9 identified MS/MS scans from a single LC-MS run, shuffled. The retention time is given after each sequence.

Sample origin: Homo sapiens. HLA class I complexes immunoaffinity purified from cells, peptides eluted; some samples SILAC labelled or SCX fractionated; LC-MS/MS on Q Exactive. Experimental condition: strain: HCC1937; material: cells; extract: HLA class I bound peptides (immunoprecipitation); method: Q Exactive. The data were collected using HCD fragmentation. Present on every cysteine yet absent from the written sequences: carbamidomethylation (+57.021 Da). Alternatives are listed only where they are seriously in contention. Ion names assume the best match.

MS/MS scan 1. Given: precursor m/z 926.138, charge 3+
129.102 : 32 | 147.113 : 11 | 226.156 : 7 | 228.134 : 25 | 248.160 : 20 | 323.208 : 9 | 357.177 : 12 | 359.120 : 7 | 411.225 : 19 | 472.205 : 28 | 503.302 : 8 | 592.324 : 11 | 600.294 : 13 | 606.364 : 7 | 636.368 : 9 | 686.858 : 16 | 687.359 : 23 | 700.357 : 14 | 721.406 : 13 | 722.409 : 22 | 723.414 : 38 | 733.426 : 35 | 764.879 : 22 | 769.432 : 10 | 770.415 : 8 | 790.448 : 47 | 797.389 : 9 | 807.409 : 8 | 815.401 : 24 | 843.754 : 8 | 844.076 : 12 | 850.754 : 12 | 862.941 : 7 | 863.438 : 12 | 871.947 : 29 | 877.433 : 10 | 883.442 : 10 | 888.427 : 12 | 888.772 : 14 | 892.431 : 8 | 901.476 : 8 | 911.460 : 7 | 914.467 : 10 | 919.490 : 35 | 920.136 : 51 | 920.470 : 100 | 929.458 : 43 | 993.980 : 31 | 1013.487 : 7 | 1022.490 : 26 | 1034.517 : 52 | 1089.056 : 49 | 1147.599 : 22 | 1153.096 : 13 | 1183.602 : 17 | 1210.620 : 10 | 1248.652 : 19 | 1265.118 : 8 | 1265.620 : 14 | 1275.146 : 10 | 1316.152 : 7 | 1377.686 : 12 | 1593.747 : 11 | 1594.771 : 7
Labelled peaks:
129.102: y1-H2O
147.113: y1
226.156: internal KP
228.134: b2
248.160: y2
323.208: internal PPK
357.177: b3
359.120: internal NED
411.225: y3
472.205: b4
592.324: b10 2+
600.294: b5
636.368: y5
700.357: b12 2+
733.426: y6
764.879: b13 2+
790.448: y7
797.389: y14 2+
807.409: y21 3+
815.401: b14 2+
862.941: b15-H2O 2+
863.438: b15-NH3 2+
871.947: b15 2+
901.476: y8-H2O
919.490: y8
920.136: parent-H2O 3+
920.470: parent-NH3 3+
929.458: b16 2+
993.980: b17 2+
1013.487: b18-H2O 2+
1022.490: b18 2+
1034.517: y9
1089.056: y19 2+
1147.599: y10
1153.096: y20 2+
1183.602: b21 2+
1210.620: y21 2+
1248.652: y11
1265.118: b22 2+
1265.620: b22 2+ iso1
1275.146: y22 2+
1377.686: y12
1593.747: y14
Suggested sequence: LNEDKPKETKSEETLDEGPPKYTK 99%
Eluted at 64.4 min

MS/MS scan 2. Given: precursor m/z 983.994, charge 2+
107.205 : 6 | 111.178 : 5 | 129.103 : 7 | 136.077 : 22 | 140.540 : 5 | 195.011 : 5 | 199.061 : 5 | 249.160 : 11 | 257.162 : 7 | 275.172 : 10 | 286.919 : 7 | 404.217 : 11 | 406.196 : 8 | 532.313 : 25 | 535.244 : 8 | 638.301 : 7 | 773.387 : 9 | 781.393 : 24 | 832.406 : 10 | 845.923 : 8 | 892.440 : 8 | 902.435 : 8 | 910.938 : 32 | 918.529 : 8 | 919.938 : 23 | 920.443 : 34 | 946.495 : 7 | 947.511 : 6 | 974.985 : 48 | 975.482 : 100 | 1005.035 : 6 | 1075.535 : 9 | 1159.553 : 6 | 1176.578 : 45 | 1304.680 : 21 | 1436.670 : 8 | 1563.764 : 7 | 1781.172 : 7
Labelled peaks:
129.103: y1-H2O
136.077: imm(Y)
249.160: a2
257.162: y2-H2O
275.172: y2
404.217: y3
406.196: b3
532.313: y4
535.244: b4
773.387: b6-H2O
781.393: y13 2+
845.923: y14 2+
892.440: b7
902.435: b15-NH3 2+
910.938: b15 2+
946.495: y8
974.985: parent-H2O 2+
975.482: parent-NH3 2+
1075.535: y9
1159.553: y10-NH3
1176.578: y10
1304.680: y11
1563.764: b13
Suggested sequence: YLEEQKTENGKDKEQK 99%
Eluted at 26.4 min

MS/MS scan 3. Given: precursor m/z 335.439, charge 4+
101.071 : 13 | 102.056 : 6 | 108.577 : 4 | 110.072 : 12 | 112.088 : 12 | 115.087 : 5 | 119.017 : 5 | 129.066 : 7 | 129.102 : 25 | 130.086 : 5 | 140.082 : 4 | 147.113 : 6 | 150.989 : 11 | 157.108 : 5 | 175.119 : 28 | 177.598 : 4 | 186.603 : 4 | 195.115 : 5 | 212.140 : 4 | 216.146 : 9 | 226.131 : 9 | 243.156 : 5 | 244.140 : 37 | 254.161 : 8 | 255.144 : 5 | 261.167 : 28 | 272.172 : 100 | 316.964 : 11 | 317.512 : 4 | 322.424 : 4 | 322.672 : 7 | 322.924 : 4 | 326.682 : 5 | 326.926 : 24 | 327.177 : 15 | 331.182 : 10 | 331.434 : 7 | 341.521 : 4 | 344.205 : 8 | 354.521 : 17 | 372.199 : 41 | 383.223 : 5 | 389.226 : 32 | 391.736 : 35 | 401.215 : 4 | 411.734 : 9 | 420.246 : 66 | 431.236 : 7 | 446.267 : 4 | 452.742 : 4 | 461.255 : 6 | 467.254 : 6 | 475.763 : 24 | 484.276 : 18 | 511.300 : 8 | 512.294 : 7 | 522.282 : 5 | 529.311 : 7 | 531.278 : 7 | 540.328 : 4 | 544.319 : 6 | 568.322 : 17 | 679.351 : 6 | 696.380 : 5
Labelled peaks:
101.071: imm(Q)
102.056: imm(E)
112.088: imm(R-NH3)
157.108: y1-H2O
175.119: y1
177.598: b3-H2O 2+
186.603: b3 2+
216.146: a2
226.131: b2-H2O
244.140: b2
254.161: y2-H2O
255.144: y2-NH3
272.172: y2
331.182: parent-NH3 4+
331.434: parent-NH3 4+ iso1
344.205: a3
372.199: b3
383.223: y6-NH3 2+
391.736: y6 2+
401.215: y3
411.734: y7-NH3 2+
420.246: y7 2+
461.255: b8-NH3 2+
475.763: y8-NH3 2+
484.276: y8 2+
511.300: y4-H2O
529.311: y4
Suggested sequence: RSQQGPRKEPR 99%
Eluted at 18.1 min

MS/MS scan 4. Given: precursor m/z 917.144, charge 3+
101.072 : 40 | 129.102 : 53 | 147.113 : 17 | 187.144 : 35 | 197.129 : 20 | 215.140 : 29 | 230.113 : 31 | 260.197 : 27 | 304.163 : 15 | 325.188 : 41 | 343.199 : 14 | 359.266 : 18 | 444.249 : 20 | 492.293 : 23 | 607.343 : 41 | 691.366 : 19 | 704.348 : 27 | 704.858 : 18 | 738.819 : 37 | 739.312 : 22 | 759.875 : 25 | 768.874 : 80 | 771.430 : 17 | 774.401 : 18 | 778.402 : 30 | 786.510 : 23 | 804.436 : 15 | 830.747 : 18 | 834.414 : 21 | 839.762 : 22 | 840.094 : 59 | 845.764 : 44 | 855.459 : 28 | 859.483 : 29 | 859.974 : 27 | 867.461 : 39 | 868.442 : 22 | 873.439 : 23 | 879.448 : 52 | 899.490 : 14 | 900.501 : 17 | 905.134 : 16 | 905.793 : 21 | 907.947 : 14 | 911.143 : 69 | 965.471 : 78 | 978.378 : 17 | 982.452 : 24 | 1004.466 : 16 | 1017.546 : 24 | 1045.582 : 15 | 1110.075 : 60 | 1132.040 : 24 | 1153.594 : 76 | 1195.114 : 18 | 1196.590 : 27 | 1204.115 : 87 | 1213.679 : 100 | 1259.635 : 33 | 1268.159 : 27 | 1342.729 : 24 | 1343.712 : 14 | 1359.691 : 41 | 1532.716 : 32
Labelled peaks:
101.072: imm(Q)
129.102: y1-H2O
147.113: y1
187.144: a2
197.129: b2-H2O
215.140: b2
230.113: internal TQ
260.197: y2
325.188: b3-H2O
343.199: b3
359.266: y3
444.249: b4
607.343: y12 2+
704.348: b13 2+
759.875: b14-H2O 2+
768.874: b14 2+
786.510: y7
804.436: y15 2+
845.764: y24 3+
879.448: y25 3+
911.143: parent-H2O 3+
982.452: b19 2+
1017.546: y19 2+
1045.582: y10
1110.075: y21 2+
1132.040: b22 2+
1153.594: y22 2+
1195.114: y23-H2O 2+
1204.115: y23 2+
1213.679: y12
1259.635: y24-NH3 2+
1268.159: y24 2+
1342.729: y13
Suggested sequence: LTQTSGQSTHTHKEPASGDEGIKVLK 99%
Eluted at 63.4 min

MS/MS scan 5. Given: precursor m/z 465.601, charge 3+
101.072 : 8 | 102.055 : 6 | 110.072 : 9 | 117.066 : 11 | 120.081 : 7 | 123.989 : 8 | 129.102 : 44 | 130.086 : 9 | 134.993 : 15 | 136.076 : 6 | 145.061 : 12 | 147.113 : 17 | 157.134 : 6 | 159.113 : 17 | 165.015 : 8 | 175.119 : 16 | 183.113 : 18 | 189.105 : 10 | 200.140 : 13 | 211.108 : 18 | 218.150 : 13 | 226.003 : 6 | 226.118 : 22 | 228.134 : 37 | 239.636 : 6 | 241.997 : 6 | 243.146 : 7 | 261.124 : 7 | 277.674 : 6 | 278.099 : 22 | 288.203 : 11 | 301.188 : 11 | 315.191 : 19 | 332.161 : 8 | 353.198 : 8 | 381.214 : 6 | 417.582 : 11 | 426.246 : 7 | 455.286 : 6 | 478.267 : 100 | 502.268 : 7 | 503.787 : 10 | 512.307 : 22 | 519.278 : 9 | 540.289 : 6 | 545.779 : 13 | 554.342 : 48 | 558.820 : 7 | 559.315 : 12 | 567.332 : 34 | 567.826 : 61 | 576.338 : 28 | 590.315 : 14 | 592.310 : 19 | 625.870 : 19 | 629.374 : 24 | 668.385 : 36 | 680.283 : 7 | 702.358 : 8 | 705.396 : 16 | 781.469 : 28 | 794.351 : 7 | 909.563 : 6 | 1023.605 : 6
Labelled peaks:
101.072: imm(Q)
117.066: a2
129.102: y1-H2O
130.086: y1-NH3
145.061: b2
147.113: y1
226.118: b3-H2O
277.674: y5 2+
301.188: y3
417.582: y11 3+
455.286: y8 2+
512.307: y9 2+
554.342: y5
567.826: y10-NH3 2+
576.338: y10 2+
625.870: y11 2+
668.385: y6
781.469: y7
909.563: y8
1023.605: y9
Suggested sequence: GSVQNKLNPRPGK 99%
Eluted at 39.7 min

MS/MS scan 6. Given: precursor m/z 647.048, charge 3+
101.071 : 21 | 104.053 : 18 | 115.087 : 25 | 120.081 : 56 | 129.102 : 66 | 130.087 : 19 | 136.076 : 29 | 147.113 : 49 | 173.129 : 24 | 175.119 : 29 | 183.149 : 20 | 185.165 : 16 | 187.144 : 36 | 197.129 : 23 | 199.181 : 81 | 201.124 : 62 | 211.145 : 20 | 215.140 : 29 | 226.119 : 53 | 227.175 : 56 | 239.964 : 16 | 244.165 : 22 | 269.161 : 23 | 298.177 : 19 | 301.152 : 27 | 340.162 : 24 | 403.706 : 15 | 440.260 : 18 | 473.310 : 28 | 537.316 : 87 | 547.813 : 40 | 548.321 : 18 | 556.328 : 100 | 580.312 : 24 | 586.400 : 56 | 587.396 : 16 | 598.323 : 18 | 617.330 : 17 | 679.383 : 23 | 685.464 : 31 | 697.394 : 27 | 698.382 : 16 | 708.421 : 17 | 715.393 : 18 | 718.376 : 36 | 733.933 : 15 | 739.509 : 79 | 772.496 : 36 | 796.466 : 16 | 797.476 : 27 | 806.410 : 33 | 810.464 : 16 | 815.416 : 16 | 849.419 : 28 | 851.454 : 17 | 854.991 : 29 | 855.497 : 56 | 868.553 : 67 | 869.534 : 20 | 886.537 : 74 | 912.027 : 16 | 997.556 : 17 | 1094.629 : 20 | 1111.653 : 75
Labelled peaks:
101.071: imm(Q)
129.102: y1-H2O
130.087: y1-NH3
147.113: y1
187.144: a2
197.129: b2-H2O
215.140: b2
298.177: b3-H2O
301.152: internal VNS
340.162: internal PQN
473.310: y5
547.813: y11-NH3 2+
556.328: y11 2+
586.400: y6
598.323: b6-H2O
685.464: y7
697.394: b7-H2O
772.496: y8
886.537: y9
1094.629: y11-NH3
1111.653: y11
Suggested sequence: ITTVNSVLPQNSVLGGVLK 99%
Eluted at 224.6 min

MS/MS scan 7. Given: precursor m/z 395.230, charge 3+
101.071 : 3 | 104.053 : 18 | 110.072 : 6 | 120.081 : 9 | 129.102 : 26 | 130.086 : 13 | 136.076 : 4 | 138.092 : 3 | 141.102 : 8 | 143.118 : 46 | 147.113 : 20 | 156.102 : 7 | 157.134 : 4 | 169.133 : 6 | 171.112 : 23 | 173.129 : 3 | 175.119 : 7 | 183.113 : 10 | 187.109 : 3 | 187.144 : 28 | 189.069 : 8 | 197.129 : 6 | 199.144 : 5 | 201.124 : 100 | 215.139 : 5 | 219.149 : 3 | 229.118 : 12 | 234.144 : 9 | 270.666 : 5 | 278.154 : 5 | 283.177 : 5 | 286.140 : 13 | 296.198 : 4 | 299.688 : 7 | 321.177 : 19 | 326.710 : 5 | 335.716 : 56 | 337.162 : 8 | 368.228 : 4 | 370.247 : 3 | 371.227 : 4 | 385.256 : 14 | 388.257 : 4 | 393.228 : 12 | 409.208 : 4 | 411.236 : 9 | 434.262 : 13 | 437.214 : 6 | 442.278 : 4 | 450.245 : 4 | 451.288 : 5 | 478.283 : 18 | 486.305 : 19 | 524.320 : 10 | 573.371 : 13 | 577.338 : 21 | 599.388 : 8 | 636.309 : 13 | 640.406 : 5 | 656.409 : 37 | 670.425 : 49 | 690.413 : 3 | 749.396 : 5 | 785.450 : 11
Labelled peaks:
101.071: imm(Q)
129.102: y1-H2O
130.086: y1-NH3
147.113: y1
201.124: a2
229.118: b2
283.177: internal PGK
286.140: b3
335.716: y6 2+
370.247: y3-H2O
371.227: y3-NH3
388.257: y3
393.228: y7 2+
411.236: internal PGKQ
478.283: y9 2+
524.320: internal PGKQI
573.371: y5
670.425: y6
785.450: y7
Suggested sequence: DLGLDPGKQIK 99%
Eluted at 101.4 min

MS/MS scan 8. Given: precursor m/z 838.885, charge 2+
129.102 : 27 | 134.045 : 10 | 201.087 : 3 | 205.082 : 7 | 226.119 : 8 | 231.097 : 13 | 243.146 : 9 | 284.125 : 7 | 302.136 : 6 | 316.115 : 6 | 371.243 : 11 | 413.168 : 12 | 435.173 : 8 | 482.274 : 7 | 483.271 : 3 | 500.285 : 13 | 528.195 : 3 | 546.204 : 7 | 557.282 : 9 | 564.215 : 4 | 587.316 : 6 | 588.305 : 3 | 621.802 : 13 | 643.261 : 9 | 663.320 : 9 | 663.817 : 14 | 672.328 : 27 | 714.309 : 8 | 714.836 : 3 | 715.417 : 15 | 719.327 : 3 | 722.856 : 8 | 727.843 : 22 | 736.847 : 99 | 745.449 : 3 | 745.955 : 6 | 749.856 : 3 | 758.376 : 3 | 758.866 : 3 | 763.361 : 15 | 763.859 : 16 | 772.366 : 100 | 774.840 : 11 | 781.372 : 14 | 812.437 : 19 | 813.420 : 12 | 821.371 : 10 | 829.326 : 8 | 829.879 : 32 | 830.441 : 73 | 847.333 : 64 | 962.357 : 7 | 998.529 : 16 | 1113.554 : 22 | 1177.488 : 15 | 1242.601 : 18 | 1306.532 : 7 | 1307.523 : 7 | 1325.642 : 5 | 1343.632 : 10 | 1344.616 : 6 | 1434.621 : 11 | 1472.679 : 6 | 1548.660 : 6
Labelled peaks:
134.045: y1
201.087: internal EA
205.082: y2
226.119: b2-NH3
231.097: internal ET
243.146: b2
284.125: internal DPA
302.136: internal TEA
316.115: y3-H2O
371.243: b3
413.168: internal PADE
435.173: y4
482.274: b4-H2O
500.285: b4
546.204: y5-H2O
557.282: b10 2+
564.215: y5
587.316: b5
621.802: b11 2+
643.261: internal PADETE
663.320: b12-H2O 2+
663.817: b12-NH3 2+
672.328: b12 2+
715.417: b6
727.843: b13-H2O 2+
736.847: b13 2+
763.361: b14-H2O 2+
763.859: b14-NH3 2+
772.366: b14 2+
774.840: y14 2+
812.437: b7-H2O
813.420: b7-NH3
829.326: y8-H2O
829.879: parent-H2O 2+
830.441: b7
847.333: y8
962.357: y9
998.529: b9
1113.554: b10
1177.488: y11
1242.601: b11
1306.532: y12
1325.642: b12-H2O
1343.632: b12
1434.621: y13
1472.679: b13
1548.660: y14
Suggested sequence: KNKESKDPADETEAD 99%
Eluted at 24.6 min

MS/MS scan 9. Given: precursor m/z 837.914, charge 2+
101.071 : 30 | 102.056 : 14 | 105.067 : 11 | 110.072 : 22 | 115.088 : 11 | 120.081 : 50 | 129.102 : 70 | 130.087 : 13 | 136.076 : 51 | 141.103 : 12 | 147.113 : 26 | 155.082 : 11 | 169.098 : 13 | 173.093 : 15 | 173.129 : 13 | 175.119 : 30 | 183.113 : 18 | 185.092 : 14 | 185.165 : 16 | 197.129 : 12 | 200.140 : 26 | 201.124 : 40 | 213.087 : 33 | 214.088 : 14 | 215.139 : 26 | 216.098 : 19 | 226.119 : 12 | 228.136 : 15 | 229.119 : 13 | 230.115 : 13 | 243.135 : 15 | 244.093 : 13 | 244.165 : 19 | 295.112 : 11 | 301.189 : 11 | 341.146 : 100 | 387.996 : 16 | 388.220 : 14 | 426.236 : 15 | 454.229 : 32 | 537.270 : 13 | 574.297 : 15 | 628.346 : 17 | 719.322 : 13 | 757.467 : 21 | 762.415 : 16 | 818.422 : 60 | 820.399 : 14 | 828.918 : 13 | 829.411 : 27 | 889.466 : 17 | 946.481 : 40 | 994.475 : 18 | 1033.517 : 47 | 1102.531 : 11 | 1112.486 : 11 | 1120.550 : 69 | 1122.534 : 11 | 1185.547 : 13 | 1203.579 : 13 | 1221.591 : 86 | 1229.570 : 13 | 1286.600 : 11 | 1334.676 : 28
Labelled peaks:
101.071: imm(Q)
120.081: imm(F)
129.102: y1-H2O
130.087: y1-NH3
141.103: internal AP-CO
147.113: y1
155.082: internal GP
169.098: internal AP
185.092: a2
197.129: internal LT-H2O
213.087: b2
215.139: internal LT
216.098: internal SGA
226.119: internal GAP
244.093: internal DQ
244.165: y2
301.189: y3
341.146: b3
388.220: y4
426.236: a4
454.229: b4
537.270: b5-H2O
574.297: y5
818.422: y7
889.466: y8
946.481: y9
1033.517: y10
1102.531: y11-H2O
1120.550: y11
1203.579: y12-H2O
1221.591: y12
1334.676: y13
Suggested sequence: PDQLTSSGAPFWSGPK 99%
Eluted at 159.9 min